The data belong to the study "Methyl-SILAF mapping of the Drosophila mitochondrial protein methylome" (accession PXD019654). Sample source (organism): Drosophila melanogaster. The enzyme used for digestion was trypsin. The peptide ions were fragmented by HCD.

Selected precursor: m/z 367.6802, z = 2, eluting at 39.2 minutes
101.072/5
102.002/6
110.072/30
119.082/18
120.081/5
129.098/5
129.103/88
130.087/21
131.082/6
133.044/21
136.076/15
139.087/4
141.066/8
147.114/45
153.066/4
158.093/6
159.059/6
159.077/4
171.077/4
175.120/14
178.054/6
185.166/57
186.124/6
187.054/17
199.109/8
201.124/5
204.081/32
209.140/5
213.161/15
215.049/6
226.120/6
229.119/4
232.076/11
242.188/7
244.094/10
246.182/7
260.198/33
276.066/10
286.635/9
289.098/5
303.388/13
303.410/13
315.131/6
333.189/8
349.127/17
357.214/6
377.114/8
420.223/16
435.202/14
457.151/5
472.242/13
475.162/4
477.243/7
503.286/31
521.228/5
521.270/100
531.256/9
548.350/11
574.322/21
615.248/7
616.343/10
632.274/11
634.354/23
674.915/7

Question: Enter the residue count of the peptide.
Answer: Residue count: 7.

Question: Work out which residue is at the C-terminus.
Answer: Lysine [K].

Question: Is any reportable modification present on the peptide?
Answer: Yes. Modification list: carbamidomethylation on C1.

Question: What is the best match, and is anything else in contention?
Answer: C(+57.02)AGADLK (fairly confident)

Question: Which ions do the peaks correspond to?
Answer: {"129.103": "y1-H2O", "130.087": "y1-NH3", "133.044": "a1", "147.114": "y1", "204.081": "a2", "232.076": "b2", "242.188": "y2-H2O", "244.094": "int. GAD", "260.198": "y2", "289.098": "b3", "315.131": "int. AGAD", "357.214": "y3-H2O", "457.151": "b5-H2O", "475.162": "b5", "503.286": "y5", "574.322": "y6"}

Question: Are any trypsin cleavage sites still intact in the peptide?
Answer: None.